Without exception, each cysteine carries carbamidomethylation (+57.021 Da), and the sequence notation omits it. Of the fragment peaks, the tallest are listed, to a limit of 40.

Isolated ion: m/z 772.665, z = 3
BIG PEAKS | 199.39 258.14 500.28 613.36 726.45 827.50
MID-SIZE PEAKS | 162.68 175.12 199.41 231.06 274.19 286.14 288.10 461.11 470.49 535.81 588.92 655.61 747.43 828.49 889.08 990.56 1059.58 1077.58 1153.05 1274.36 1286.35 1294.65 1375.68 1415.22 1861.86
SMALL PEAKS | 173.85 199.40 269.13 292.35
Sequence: DDDDESTDSCVSYTILPEVR [firm]
PTMs: only the fixed ones
Backbone bonds with an ion: 10 of 19
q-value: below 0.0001
Order not fixed by the main ion series: E5-V11, P17-E18
Fragment matches: 175.12 is y1, 231.06 is b2, 274.19 is y2, 461.11 is b4, 500.28 is y4, 613.36 is y5, 726.45 is y6, 827.50 is y7, 990.56 is y8, 1059.58 is y9-18, 1077.58 is y9

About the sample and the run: This sample is of Schistosoma mansoni origin. The proteins were cleaved with trypsin. The data come from Q Exactive HF.